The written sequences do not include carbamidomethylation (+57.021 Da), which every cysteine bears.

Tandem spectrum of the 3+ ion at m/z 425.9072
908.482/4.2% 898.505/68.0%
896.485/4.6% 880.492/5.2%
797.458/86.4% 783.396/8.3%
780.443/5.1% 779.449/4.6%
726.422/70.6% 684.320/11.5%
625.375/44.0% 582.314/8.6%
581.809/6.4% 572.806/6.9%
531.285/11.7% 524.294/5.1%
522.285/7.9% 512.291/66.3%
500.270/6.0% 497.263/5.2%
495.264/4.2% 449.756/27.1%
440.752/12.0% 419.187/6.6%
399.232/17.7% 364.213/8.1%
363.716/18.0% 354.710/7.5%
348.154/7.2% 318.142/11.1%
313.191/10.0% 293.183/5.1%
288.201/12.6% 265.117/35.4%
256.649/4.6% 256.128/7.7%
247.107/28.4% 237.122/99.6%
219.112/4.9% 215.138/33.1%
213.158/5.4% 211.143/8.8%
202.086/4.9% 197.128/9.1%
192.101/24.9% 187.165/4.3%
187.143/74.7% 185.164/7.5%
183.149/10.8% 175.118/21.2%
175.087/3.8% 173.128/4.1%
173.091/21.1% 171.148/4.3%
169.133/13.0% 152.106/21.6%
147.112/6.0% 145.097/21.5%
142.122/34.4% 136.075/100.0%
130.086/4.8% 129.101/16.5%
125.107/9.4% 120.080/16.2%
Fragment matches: y1+ 175.118, y2+ 288.201, y4+ 512.291, y4++ 256.649, y5+ 625.375, y5++ 313.191, y6+ 726.422, y6++ 363.716, y7+ 797.458, y7++ 399.232, y8+ 898.505, y8++ 449.756, y9++ 531.285, y10++ 581.809, b2+ 215.138, y4-NH3+ 495.264, y6-H2O++ 354.710, y7-H2O+ 779.449, y8-H2O+ 880.492, y8-H2O++ 440.752, y9-H2O++ 522.285, y10-H2O++ 572.806, b2-H2O+ 197.128, a2+ 187.143, internal TA-CO 145.097, internal TA 173.091, internal TY-CO 237.122, internal TY-H2O 247.107, internal TY 265.117, imm Y 136.075, y10++ isotope 582.314
ID: LTYTATLSHLR (99%)
Calculated mass: 1274.6983 Da
Precursor mass error: +1.2 ppm
Intensity explained: 76%
Cleavages seen: 9 of 10
Protein match: DNA-directed RNA polymerase II subunit RPB2 (rpb-2, Q10578)
Location: 479-489
Order not shown by the fragments: S8-H9

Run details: Source organism: Caenorhabditis elegans. Embryo extracts incubated with GFP-Trap beads, washed, boiled in SDS buffer, SDS-PAGE and in-gel digestion; nanoLC (C18, 73-min gradient) on Orbitrap Exploris 480 with FAIMS Pro (CV -45/-65), DDA, label-free quantification. Sample details: material: embryos; treatment: heat stress (26 °C); extract: GFP-Trap immunoprecipitation. The protease here was trypsin. MS instrument: Orbitrap Exploris 480 | fragmentation: HCD.